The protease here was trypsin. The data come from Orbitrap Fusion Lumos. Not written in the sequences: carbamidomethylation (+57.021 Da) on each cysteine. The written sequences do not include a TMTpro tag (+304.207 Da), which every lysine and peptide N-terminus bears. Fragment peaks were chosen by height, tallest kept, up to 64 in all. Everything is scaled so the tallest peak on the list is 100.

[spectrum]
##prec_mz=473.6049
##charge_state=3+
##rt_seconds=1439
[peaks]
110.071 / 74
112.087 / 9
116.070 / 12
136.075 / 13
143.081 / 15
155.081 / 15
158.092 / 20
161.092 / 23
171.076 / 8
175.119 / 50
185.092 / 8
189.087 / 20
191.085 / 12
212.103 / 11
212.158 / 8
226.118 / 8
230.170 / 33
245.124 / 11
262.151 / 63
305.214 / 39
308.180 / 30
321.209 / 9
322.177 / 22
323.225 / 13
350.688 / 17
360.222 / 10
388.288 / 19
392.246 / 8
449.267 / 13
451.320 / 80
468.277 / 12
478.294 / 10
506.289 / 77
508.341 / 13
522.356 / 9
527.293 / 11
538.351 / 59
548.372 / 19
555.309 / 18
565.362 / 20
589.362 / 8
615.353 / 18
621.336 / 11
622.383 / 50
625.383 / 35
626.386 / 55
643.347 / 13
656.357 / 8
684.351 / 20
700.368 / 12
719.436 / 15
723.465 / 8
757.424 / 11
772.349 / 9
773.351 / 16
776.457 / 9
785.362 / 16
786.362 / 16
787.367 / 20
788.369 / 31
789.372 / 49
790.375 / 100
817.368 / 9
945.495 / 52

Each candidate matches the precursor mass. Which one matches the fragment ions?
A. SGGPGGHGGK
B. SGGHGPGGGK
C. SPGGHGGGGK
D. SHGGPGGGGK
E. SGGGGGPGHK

Answer: B

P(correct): 99%
Fragment ions:
* 451.320 = y1
* 508.341 = y2
* 565.362 = y3
* 622.383 = y4
* 719.436 = y5
* 360.222 = y5++
* 776.457 = y6
* 392.246 = b1
* 449.267 = b2
* 506.289 = b3
* 643.347 = b4
* 322.177 = b4++
* 700.368 = b5
* 350.688 = b5++
* 478.294 = a3
* 615.353 = a4
* 212.103 = internal-GPG
* 110.071 = imm(H)
* 305.214 = whole tag